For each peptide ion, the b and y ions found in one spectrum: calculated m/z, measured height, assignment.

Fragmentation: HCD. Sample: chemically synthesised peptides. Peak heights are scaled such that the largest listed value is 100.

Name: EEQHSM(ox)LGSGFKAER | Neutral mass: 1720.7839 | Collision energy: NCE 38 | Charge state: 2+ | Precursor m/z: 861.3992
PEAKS
175.119[48] [y1]
259.092[8] [b2]
304.162[10] [y2]
375.199[10] [y3]
503.294[9] [y4]
524.210[11] [b4]
611.242[12] [b5]
668.327[33] [y12++]
707.383[32] [y6]
758.277[7] [b6]
794.416[23] [y7]
851.437[100] [y8]
964.521[53] [y9]
1198.589[10] [y11]
$$$$

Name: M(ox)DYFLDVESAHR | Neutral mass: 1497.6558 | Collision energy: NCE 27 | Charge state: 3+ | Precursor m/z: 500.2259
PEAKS
156.593[3] [y2++]
175.119[15] [y1]
192.111[2] [y3++]
235.627[14] [y4++]
263.070[26] [b2]
300.148[12] [y5++]
312.178[15] [y2]
349.683[30] [y6++]
383.215[21] [y3]
407.196[20] [y7++]
426.133[26] [b3]
463.738[46] [y8++]
470.247[100] [y4]
537.272[43] [y9++]
573.201[19] [b4]
599.290[84] [y5]
618.804[24] [y10++]
676.318[13] [y11++]
686.285[7] [b5]
698.358[21] [y6]
801.312[29] [b6]
813.385[31] [y7]
900.381[5] [b7]
926.469[12] [y8]
1073.537[2] [y9]
$$$$

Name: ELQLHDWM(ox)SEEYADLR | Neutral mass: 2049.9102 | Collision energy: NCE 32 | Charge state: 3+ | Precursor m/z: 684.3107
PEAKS
175.119[13] [y1]
243.134[7] [b2]
288.203[100] [y2]
319.169[4] [y5++]
371.193[6] [b3]
403.230[14] [y3]
474.267[24] [y4]
535.242[2] [b8++]
621.336[2] [b5]
637.330[56] [y5]
643.280[2] [b10++]
736.362[10] [b6]
766.373[60] [y6]
784.328[8] [y12++]
840.870[2] [y13++]
895.416[15] [y7]
922.442[19] [b7]
982.448[45] [y8]
1069.477[7] [b8]
1129.483[2] [y9]
1156.509[1] [b9]
1414.594[2] [b11]
1430.589[1] [y11]
$$$$

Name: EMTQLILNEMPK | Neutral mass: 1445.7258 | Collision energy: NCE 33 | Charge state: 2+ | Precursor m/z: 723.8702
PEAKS
147.113[14] [y1]
244.166[100] [y2]
261.090[27] [b2]
362.138[6] [b3]
375.206[29] [y3]
490.197[8] [b4]
504.249[11] [y4]
593.829[1] [y10++]
603.281[13] [b5]
618.292[37] [y5]
716.365[4] [b6]
731.376[87] [y6]
829.449[1] [b7]
844.460[85] [y7]
943.492[5] [b8]
957.544[63] [y8]
1072.534[2] [b9]
1085.602[16] [y9]
1186.650[20] [y10]
1317.691[2] [y11]
$$$$

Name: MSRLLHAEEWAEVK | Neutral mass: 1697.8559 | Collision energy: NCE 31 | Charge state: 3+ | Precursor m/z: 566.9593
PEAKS
147.113[51] [y1]
246.181[69] [y2]
369.708[83] [b6++]
375.181[4] [b3]
375.224[6] [y3]
405.226[37] [b7++]
446.261[12] [y4]
469.747[39] [b8++]
481.235[1] [y8++]
488.265[6] [b4]
534.269[70] [b9++]
549.764[14] [y9++]
601.349[51] [b5]
606.306[3] [y10++]
627.308[42] [b10++]
632.340[19] [y5]
662.827[86] [b11++]
727.348[100] [b12++]
738.408[28] [b6]
761.383[23] [y6]
776.882[7] [b13++]
784.415[8] [y13++]
809.445[6] [b7]
890.425[29] [y7]
938.488[7] [b8]
961.463[36] [y8]
1067.530[11] [b9]
1098.521[2] [y9]
1253.609[2] [b10]
1324.647[1] [b11]
1453.689[2] [b12]
$$$$

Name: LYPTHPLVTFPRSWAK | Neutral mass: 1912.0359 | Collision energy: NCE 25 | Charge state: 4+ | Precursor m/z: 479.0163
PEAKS
147.113[3] [y1]
277.155[11] [b2]
434.584[3] [y11+++]
480.270[16] [y12+++]
513.953[3] [y13+++]
546.303[100] [y9++]
600.658[10] [y15+++]
602.846[1] [y10++]
651.372[33] [y11++]
719.901[9] [y12++]
744.415[1] [y6]
770.425[3] [y13++]
992.531[1] [y8]
$$$$

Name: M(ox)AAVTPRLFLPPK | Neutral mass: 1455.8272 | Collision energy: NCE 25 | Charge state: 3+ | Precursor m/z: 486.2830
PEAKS
147.113[8] [y1]
171.113[3] [y3++]
219.080[29] [b2]
244.166[7] [y2]
290.117[11] [b3]
341.218[26] [y3]
389.185[2] [b4]
435.782[1] [y7++]
454.302[1] [y4]
484.308[28] [y8++]
502.273[4] [b9++]
534.832[40] [y9++]
558.815[11] [b10++]
584.366[57] [y10++]
619.885[100] [y11++]
655.403[39] [y12++]
1003.539[1] [b9]
1116.623[2] [b10]
$$$$

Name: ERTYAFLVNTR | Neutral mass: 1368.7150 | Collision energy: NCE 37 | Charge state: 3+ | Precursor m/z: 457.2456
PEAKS
175.119[20] [y1]
245.143[1] [y4++]
276.167[10] [y2]
286.151[7] [b2]
387.199[6] [b3]
390.210[59] [y3]
489.278[100] [y4]
550.262[20] [b4]
602.362[45] [y5]
621.299[65] [b5]
749.430[8] [y6]
768.367[44] [b6]
820.468[1] [y7]
881.452[8] [b7]
$$$$

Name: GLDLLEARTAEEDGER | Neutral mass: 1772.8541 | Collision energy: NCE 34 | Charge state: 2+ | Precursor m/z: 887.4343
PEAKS
171.113[7] [b2]
175.119[42] [y1]
286.140[36] [b3]
361.183[100] [y3]
399.224[15] [b4]
476.210[14] [y4]
512.308[4] [b5]
567.263[27] [y10++]
605.253[14] [y5]
688.326[11] [y12++]
712.388[3] [b7]
734.295[5] [y6]
735.857[7] [b14++]
744.868[85] [y13++]
802.382[9] [y14++]
805.332[7] [y7]
868.489[9] [b8]
906.380[11] [y8]
969.536[3] [b9]
1169.616[5] [b11]
1298.659[12] [b12]
1413.686[53] [b13]
1599.750[11] [b15]
$$$$